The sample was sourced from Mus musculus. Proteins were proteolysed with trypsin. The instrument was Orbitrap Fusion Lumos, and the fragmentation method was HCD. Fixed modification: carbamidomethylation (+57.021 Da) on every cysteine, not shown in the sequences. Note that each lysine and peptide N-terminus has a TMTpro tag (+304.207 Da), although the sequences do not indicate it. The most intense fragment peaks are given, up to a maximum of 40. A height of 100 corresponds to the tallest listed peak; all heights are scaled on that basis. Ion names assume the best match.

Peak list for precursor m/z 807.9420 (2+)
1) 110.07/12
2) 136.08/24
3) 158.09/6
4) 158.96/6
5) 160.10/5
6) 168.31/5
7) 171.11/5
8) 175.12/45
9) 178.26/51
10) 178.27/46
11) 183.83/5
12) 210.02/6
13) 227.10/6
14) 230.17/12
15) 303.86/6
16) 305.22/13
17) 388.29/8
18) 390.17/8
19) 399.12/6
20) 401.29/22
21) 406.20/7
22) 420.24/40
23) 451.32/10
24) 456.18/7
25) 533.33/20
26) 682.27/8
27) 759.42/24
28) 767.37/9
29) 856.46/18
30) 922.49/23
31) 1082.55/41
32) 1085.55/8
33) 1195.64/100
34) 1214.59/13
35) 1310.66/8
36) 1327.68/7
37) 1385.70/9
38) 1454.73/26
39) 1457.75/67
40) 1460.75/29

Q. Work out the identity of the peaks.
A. 175.12 = y1 +R, 401.29 = y3 +LI, 856.46 = y6 +YYE, 1082.55 = y8 +PE, 1195.64 = y9 +L, 420.24 = b1 +D, 533.33 = b2 +L, 759.42 = b4 +PE, 922.49 = b5 +Y, 1085.55 = b6 +Y, 1214.59 = b7 +E, 1327.68 = b8 +L, 158.09 = y1-NH3, 227.10 = internal PE, 390.17 = internal PEY, 406.20 = internal YEL, 456.18 = internal EYY, 682.27 = internal PEYYE, 136.08 = imm. Y, 305.22 = intact tag

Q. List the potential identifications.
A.
#1 DLPEYYELIR, probability 0.99

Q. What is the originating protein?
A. SWI/SNF-related matrix-associated actin-dependent regulator of chromatin subfamily A member 2 (Smarca2, Q6DIC0), residues 1422 to 1431.

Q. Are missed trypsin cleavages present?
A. Zero.

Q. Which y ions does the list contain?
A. y1, y3, y6, y8 and y9.

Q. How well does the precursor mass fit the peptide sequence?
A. Taking 807.9386 as the calculated m/z, the error equals +4.3 ppm.